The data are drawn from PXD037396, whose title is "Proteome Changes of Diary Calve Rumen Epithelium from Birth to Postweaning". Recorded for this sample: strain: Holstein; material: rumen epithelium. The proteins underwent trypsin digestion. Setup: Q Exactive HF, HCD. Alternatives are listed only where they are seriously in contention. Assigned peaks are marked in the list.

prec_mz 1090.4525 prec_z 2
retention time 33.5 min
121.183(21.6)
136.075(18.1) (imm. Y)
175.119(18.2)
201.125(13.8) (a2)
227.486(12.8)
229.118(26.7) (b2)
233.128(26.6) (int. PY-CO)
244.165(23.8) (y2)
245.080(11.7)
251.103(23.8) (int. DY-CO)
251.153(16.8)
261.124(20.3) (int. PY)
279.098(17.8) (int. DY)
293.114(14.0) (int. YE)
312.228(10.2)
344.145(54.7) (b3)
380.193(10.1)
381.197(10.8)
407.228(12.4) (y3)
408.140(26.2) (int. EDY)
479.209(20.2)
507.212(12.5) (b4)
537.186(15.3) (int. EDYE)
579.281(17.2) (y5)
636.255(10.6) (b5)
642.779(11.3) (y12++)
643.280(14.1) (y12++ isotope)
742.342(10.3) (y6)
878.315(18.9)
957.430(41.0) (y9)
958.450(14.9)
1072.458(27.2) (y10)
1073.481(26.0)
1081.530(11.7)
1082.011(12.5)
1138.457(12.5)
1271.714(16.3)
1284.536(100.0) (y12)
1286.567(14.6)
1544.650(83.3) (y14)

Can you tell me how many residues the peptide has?
19 amino acid residues.

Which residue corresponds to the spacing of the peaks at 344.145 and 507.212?
The peaks are 163.067 apart, matching tyrosine (Y) with residue mass 163.063.

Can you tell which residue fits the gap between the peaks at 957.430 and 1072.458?
The observed gap, 115.028, agrees with the residue mass of aspartate (D), 115.027.

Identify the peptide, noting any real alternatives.
VEDYEPYPDDGTGYGDYPK (confident, 99%)

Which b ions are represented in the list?
b2, b3, b4 and b5.

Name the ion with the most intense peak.
The identity of the m/z 1284.536 peak is y12: the last 12 residues (PDDGTGYGDYPK), charge 1+.

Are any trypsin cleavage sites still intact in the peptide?
Count: 0.